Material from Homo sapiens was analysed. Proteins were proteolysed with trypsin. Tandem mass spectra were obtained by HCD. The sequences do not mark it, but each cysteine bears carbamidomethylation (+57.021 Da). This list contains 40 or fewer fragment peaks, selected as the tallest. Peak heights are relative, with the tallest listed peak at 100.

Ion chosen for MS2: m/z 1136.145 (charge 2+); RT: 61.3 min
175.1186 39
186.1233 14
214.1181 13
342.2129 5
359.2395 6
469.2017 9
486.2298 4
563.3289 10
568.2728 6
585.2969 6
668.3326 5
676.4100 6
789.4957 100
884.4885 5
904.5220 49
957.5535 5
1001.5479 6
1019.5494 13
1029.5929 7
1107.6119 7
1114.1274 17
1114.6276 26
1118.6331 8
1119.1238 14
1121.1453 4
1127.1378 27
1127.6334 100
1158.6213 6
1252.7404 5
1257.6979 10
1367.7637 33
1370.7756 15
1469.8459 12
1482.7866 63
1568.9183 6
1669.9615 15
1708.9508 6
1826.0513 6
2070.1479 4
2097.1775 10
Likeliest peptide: NVGSAGVTVVIVRDDLLGFALR, 99%
Modifications: none | Chemical formula: C101H171N29O30 | Protein's organism: Homo sapiens | Order not fixed by the main ion series: N1-V2, G3-S4, A5-G6, T8-V10, I11-R13, G18-F19, A20-L21
Peak labels: 789.4957 (y7) | 1127.6334 (prec-NH3++) | 1482.7866 (b15) | 904.5220 (y8) | 175.1186 (y1) | 1367.7637 (b14) | 1127.1378 (prec-H2O++) | 1370.7756 (y12-NH3) | 1669.9615 (y15-NH3) | 186.1233 (a2) | 1019.5494 (y9) | 214.1181 (b2) | 1469.8459 (y13-NH3) | 2097.1775 (b21) | 563.3289 (y5) | 1257.6979 (y11-NH3) | 469.2017 (b6-NH3) | 1029.5929 (y20++) | 359.2395 (y3) | 1158.6213 (y10-NH3) | 1001.5479 (y9-H2O) | 585.2969 (b7) | 1708.9508 (b17) | 676.4100 (y6) | 1568.9183 (y14-NH3) | 1826.0513 (y17-NH3) | 568.2728 (b7-NH3) | 342.2129 (y3-NH3) | 1252.7404 (b13) | 668.3326 (b8-H2O) | 957.5535 (y18++) | 884.4885 (b10) | 486.2298 (b6)